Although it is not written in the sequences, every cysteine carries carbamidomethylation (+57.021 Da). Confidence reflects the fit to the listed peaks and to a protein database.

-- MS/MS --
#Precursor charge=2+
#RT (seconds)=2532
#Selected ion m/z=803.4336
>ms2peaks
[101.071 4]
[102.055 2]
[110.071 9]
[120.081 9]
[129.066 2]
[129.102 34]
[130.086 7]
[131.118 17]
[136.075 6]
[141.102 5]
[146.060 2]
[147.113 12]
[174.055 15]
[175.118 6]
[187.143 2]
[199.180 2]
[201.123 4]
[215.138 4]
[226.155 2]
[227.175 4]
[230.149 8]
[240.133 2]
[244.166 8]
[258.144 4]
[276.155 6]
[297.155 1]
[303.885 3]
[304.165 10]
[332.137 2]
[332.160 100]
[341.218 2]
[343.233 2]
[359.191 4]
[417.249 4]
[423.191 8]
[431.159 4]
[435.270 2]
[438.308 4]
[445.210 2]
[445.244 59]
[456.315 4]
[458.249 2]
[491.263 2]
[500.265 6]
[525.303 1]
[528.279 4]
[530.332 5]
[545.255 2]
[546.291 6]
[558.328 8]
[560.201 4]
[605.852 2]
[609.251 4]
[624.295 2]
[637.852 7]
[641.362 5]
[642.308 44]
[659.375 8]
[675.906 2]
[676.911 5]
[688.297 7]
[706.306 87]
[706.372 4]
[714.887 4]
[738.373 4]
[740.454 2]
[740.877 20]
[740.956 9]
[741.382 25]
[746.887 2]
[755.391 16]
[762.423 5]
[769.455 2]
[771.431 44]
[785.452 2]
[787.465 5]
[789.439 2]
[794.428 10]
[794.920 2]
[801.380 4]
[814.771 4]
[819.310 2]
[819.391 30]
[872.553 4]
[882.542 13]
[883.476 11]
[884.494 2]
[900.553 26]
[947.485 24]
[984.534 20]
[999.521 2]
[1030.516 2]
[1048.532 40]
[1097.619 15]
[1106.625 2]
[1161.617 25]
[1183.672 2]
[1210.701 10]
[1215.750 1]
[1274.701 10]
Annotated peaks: immonium E 102.055, y1-18 129.102, y1-17 130.086, y1 147.113, internal LT-28 187.143, internal IL-28 199.180, internal LT 215.138, internal IL 227.175, internal TK 230.149, y2-18 258.144, y2 276.155, a2 304.165, b2 332.160, internal LTK 343.233, y3-64 359.191, a3 417.249, y3 423.191, internal PGEM[+15.9949] 431.159, b3 445.244, internal ILTK 456.315, a4 530.332, y5-64 545.255, internal W[+31.9898]ILT 546.291, b4 558.328, internal PGEM[+15.9949]E 560.201, y11-64^2 605.852, y5 609.251, y11^2 637.852, b5-18 641.362, y6-64 642.308, b5 659.375, y6-18 688.297, y6 706.306, y12-64^2 714.887, y12-17^2 738.373, y12^2 746.887, y7-64 755.391, b6-18 769.455, prec-64^2 771.431, b6 787.465, prec-18^2 794.428, prec-17^2 794.920, y7-18 801.380, y7 819.391, a7 872.553, b7-18 882.542, b7 900.553, y8 947.485, y9-64 984.534, y9-18 1030.516, y9 1048.532, y10-64 1097.619, y10 1161.617, b10 1183.672, y11-64 1210.701, y11 1274.701
Top hit: LW[+31.9898]ILTKLPGEM[+15.9949]EK
P(correct): 0.90
Molecular formula: C73H120N16O22S
Theoretical neutral mass: 1604.8484 Da
Error: +2.7 ppm
Protein: Lysophospholipase-like protein 1 (LYPLAL1, Q5VWZ2)
Residues: 223-235
Organism: Homo sapiens
Neutral mass: 1604.853 Da
Order not fixed by the main ion series: G9-E10

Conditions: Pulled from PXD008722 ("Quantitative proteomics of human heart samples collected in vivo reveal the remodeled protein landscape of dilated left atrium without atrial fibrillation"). The analysed material came from Homo sapiens. Tissue homogenized, TCA precipitated, reduced/alkylated, Lys-C/trypsin in-solution digest, C18 SepPak desalting, high-pH reversed-phase prefractionation into 12 fractions; nano-LC C18 1 h gradient, Q Exactive HF, positive ESI, data-dependent Top12 HCD. Sample details: material: right atrium biopsy; clinical group: mitral valve regurgitation; fraction: 6. Peptides were generated by digestion with trypsin. Dissociation method: HCD.